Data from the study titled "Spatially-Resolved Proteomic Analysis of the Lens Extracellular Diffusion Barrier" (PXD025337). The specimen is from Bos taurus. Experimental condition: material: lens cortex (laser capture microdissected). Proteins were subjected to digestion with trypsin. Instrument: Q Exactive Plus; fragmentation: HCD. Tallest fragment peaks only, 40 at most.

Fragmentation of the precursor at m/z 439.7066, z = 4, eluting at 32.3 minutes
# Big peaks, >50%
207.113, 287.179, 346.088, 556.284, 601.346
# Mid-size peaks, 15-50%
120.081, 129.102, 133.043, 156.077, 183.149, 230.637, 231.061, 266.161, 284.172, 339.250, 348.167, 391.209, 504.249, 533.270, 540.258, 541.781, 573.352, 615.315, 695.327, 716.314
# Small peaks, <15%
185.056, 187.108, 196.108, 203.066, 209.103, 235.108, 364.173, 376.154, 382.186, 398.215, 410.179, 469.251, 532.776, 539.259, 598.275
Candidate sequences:
  KM[Oxidation]EVIDDDVPSFHAH [85%]
Elemental formula: C76H114N20O26S; Mass error: +2.2 ppm; Backbone bonds with an ion: 5 of 14; Specificity: one end was not made by the enzyme
Assignments:
m/z 695.327: y(6)
m/z 504.249: b(4)
m/z 348.167: y(6)^2+
m/z 120.081: F immonium
m/z 156.077: y(1)
m/z 364.173: y(3)
m/z 598.275: y(5)
m/z 209.103: y(2)-H2O